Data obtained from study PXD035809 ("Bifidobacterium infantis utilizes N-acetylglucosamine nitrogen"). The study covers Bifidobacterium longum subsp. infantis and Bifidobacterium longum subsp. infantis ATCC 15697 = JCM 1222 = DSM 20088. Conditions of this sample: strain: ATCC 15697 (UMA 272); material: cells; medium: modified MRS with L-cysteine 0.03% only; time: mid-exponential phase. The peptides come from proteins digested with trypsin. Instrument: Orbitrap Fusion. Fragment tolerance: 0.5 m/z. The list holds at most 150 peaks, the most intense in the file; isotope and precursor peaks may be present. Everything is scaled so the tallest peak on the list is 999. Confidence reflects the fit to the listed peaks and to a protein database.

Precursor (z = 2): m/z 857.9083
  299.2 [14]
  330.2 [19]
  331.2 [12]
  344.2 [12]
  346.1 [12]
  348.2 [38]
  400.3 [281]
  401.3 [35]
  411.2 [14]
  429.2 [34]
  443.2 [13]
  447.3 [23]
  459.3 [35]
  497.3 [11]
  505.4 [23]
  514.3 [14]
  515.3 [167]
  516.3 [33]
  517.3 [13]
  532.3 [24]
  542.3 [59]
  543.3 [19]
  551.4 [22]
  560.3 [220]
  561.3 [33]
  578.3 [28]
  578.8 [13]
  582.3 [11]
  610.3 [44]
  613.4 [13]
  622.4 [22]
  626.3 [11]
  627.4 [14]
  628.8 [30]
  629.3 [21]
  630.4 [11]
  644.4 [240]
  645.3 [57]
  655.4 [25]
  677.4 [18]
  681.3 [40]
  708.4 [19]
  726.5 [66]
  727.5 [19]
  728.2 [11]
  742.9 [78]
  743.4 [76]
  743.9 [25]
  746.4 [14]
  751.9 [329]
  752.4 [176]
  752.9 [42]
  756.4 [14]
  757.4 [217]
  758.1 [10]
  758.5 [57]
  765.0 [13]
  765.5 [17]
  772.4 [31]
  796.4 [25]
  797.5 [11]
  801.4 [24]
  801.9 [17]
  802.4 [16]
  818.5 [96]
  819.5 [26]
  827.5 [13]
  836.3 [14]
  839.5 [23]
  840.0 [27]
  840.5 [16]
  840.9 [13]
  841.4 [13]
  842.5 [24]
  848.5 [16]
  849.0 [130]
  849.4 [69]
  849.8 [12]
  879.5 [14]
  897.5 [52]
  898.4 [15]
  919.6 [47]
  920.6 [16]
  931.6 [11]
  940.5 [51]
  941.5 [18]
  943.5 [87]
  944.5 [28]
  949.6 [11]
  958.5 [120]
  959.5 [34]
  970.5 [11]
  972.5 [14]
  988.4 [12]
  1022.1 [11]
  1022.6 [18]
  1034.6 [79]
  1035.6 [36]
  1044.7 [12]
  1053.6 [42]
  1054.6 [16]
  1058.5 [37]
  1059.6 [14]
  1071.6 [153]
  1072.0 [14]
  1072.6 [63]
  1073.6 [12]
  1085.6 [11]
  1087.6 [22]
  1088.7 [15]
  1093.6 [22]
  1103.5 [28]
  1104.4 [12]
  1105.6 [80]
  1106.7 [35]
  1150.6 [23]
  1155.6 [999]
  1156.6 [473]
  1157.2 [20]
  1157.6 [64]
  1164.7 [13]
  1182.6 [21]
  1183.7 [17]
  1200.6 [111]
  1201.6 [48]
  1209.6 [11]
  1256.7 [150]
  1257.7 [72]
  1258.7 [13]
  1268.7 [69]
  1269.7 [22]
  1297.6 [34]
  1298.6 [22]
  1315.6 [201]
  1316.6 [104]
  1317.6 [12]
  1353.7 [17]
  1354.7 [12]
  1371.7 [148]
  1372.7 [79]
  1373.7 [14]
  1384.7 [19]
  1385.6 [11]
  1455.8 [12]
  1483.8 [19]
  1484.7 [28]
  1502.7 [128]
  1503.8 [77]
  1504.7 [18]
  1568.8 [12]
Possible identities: {"IVMDTPDWIEDPAGR": "near certain, 99%"}
Theoretical neutral mass: 1713.8032 Da | Precursor error: -0.7 ppm | Share of listed intensity explained: 67% | Cleavages seen: 11 of 14 | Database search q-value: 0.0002 | Taxon: Bifidobacterium longum | Precursor neutral mass: 1713.802 Da | Order not shown by the fragments: P12-R15
Peak identities: y4 400.3; y4 isotope 401.3; b4 459.3; y5 515.3; y5 isotope 516.3; a5 532.3; b5-18 542.3; b5-18 isotope 543.3; b5 560.3; b5 isotope 561.3; y10(2+) 578.3; y11(2+) 628.8; a6 629.3; y6 644.4; y6 isotope 645.3; y13(2+) 751.9; y7 757.4; b7 772.4; y14(2+) 801.4; p-18(2+) 849.0; b8-18 940.5; b8-18 isotope 941.5; y8 943.5; y8 isotope 944.5; b8 958.5; b8 isotope 959.5; b9-18 1053.6; b9-18 isotope 1054.6; y9 1058.5; y9 isotope 1059.6; b9 1071.6; y10 1155.6; y10 isotope 1156.6; b10-18 1182.6; b10-18 isotope 1183.7; b10 1200.6; b10 isotope 1201.6; y11 1256.7; y11 isotope 1257.7; b11-18 1297.6; b11-18 isotope 1298.6; b11 1315.6; b11 isotope 1316.6; y12 1371.7; y12 isotope 1372.7; y13-18 1484.7; y13 1502.7; y13 isotope 1503.8